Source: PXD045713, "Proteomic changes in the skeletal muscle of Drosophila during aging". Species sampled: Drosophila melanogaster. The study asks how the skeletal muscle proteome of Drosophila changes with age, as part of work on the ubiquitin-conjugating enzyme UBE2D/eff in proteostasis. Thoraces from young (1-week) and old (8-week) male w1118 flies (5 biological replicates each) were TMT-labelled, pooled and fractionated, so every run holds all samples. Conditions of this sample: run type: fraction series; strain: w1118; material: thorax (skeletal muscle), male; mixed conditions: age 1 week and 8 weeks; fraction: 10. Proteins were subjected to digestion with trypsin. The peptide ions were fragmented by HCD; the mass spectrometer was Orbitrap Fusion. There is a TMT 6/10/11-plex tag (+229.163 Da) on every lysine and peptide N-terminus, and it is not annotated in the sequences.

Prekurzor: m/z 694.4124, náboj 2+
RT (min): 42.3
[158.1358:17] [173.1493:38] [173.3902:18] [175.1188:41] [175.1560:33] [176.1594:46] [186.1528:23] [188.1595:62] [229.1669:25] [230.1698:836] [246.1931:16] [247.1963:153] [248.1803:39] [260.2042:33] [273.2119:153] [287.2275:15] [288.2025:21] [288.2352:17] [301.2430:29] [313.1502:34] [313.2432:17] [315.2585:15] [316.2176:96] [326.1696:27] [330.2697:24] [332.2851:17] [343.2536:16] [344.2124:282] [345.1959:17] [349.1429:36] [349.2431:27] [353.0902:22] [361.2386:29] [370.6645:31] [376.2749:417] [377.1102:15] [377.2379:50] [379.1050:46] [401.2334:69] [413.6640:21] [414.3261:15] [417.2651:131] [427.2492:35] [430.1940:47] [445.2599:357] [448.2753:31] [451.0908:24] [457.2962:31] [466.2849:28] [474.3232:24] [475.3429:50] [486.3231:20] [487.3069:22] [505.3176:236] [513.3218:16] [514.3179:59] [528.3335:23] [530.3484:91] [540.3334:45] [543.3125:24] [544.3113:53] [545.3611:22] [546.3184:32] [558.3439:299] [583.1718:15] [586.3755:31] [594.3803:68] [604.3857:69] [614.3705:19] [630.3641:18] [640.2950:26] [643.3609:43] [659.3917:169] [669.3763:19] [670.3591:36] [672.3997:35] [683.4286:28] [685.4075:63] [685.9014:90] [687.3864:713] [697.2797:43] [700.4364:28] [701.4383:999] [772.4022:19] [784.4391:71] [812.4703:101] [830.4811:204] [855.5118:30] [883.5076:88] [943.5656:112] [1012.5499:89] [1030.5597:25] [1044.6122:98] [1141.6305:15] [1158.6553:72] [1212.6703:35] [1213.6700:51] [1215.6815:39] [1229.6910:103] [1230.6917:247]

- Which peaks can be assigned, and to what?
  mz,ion
376.2749,y1 +K
505.3176,y2 +E
604.3857,y3 +V
701.4383,y4 +P
830.4811,y5 +E
943.5656,y6 +L
1044.6122,y7 +T
344.2124,b1 +N
445.2599,b2 +T
558.3439,b3 +L
687.3864,b4 +E
784.4391,b5 +P
883.5076,b6 +V
1012.5499,b7 +E
487.3069,y2-H2O
586.3755,y3-H2O
683.4286,y4-H2O
812.4703,y5-H2O
427.2492,b2-H2O
540.3334,b3-H2O
669.3763,b4-H2O
670.3591,b4-NH3
316.2176,a1
417.2651,a2
530.3484,a3
659.3917,a4
855.5118,a6
685.4075,precursor-H2O++
685.9014,precursor-NH3++
326.1696,int(EPV)
230.1698,tag ion

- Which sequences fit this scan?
  NTLEPVEK
Estimated probability: 0.99

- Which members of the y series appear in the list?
  y1, y2, y3, y4, y5, y6 and y7.

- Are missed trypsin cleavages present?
  There are none.